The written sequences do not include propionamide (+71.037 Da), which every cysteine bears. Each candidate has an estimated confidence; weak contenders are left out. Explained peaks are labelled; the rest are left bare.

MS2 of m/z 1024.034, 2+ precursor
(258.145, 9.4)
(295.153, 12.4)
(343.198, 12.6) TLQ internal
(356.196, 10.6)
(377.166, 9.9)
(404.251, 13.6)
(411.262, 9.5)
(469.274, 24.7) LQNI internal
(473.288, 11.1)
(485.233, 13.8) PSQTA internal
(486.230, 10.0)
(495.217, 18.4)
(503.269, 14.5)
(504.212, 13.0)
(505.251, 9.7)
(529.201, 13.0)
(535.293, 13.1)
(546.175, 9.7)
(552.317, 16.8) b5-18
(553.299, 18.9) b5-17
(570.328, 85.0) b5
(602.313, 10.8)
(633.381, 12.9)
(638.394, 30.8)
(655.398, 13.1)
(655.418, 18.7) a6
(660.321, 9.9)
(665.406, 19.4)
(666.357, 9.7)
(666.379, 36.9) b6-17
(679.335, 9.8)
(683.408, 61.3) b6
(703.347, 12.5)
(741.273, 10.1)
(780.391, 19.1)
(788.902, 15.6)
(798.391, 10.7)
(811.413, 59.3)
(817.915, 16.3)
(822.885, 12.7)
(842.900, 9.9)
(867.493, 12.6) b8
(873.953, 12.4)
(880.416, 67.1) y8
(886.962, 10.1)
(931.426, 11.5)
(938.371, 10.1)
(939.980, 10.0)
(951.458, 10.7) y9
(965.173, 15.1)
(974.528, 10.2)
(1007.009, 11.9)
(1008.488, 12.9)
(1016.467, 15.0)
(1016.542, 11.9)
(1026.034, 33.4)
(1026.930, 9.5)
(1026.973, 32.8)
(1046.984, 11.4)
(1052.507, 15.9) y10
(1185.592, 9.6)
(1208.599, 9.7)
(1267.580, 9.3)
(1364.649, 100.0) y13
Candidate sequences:
- ITLQNIPSQTAPGFTAEMK	90%
Modified residues: none; Matched intensity: 41%; Bonds covered: 6 of 18; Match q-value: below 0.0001; Organism: Homo sapiens; Stretches of unproven order: I1-N5, P7-S8, P12-K19

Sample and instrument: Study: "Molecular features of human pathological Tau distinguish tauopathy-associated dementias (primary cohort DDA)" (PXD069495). organism=Homo sapiens. Cortex homogenised, sarkosyl-insoluble fraction isolated by ultracentrifugation, FASP trypsin digestion with acrylamide alkylation, C18 desalting; nanoElute C18 90 min gradient on timsTOF Pro in DDA-PASEF mode. Recorded for this sample: material: cerebral cortex; clinical group: Alzheimer disease; extract: sarkosyl-insoluble fraction. Proteolysis was carried out with trypsin. Spectrometer: timsTOF Pro.